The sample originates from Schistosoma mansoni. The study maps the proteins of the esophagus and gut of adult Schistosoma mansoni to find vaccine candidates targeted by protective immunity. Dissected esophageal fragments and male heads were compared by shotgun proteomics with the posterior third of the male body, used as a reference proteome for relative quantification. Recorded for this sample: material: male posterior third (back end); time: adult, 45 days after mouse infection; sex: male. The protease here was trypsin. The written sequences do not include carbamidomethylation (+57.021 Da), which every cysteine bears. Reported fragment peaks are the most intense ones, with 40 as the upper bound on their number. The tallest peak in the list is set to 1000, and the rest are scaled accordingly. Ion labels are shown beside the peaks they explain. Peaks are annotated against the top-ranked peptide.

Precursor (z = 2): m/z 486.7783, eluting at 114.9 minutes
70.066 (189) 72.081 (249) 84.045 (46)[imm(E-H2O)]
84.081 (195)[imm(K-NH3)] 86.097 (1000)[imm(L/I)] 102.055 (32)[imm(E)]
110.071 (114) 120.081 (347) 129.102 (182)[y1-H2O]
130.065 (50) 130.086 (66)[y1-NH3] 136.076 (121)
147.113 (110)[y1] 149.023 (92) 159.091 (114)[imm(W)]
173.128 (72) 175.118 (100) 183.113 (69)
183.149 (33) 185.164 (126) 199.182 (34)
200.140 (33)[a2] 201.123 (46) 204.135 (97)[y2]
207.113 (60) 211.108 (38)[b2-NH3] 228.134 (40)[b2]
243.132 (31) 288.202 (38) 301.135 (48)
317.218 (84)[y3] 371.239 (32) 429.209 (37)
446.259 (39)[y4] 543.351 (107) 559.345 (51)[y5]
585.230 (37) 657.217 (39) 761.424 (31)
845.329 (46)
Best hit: LNWLELGK
Confidence: confident, 99%
Theoretical neutral mass: 971.5440 Da | Matched intensity: 50% | Bonds covered: 6 of 7 | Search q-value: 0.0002 | Order not fixed by the main ion series: L1-N2